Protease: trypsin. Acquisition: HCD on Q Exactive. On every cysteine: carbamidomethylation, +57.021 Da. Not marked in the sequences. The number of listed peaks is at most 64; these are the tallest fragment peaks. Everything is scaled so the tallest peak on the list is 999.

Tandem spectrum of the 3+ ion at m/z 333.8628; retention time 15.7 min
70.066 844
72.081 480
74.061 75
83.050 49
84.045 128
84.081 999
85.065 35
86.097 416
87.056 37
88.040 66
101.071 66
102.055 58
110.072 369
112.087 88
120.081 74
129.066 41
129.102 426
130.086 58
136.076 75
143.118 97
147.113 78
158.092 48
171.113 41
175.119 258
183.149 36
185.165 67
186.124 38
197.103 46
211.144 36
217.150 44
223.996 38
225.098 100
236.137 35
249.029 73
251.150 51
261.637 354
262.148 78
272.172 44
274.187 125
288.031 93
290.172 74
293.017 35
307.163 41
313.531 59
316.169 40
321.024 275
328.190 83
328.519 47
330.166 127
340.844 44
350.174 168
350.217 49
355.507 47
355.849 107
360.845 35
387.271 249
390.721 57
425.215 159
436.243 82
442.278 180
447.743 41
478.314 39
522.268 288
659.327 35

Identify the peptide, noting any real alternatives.
KVIHPYSR
Estimated probability: 0.99
Other candidates: none

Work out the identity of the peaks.
70.066: immonium P
72.081: immonium V
84.081: immonium K-NH3
86.097: immonium L/I
110.072: immonium H
112.087: immonium R-NH3
136.076: immonium Y
158.092: y1-NH3
175.119: y1
211.144: b2-NH3
251.150: int(IH)
261.637: y4++
262.148: y2
328.190: prec-NH3+++
330.166: y5++
350.217: int(VIH)
425.215: y3
436.243: y7++
478.314: b4
522.268: y4
659.327: y5

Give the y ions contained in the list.
y1, y2, y3, y4, y5 and y7.

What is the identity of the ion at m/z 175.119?
Identity of m/z 175.119: y1 - the last residue (R), charge 1+.

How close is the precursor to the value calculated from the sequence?
By calculation the m/z is 333.8627, which means an error of +0.4 ppm.

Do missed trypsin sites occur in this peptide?
Yes: after K1 (1 in all).